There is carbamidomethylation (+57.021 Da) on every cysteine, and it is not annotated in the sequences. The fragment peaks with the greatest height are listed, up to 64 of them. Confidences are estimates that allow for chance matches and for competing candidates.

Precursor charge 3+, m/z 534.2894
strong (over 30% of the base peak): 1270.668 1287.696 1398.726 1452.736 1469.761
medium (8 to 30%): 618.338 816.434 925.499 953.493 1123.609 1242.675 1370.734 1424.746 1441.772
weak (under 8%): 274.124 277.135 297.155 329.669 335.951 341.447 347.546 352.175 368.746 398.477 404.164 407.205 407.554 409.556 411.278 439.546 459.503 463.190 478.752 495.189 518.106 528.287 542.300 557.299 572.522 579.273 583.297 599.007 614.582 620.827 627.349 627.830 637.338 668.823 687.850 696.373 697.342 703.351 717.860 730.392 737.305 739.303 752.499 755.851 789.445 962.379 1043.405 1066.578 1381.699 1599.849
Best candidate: YSRPAQLHIGFQAL - 0.98
Explained intensity: 61% | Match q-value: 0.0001 | Protein match: Ubiquitin-like modifier-activating enzyme 1 (Uba1, Q02053) | Protein's organism: Mus musculus | Precursor neutral mass: 1599.846 Da | Cleavage: one end was not made by the enzyme | Residues whose order the peaks leave open: Y1-R3, P4-Q6, G10-F11
Peaks accounted for: 1398.726 (b12), 1469.761 (b13), 1270.668 (b11), 1452.736 (b13-NH3), 953.493 (b8), 1242.675 (a11), 1370.734 (a12), 816.434 (b7), 925.499 (a8), 1441.772 (a13), 1381.699 (b12-NH3), 703.351 (b6), 407.205 (b3), 352.175 (b6^2+), 528.287 (precursor-H2O^3+), 1066.578 (b9), 297.155 (PAQ internal)

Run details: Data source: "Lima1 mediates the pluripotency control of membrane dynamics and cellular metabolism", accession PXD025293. The sample comes from Mus musculus. Sample details: treatment: proximity-dependent biotinylation of Lima1 interactors; extract: anti-biotin antibody enrichment of biotinylated peptides. Digest: trypsin. The instrument used was timsTOF Pro. Multiply charged fragments may be listed at their singly charged m/z, since the data were charge-deconvoluted.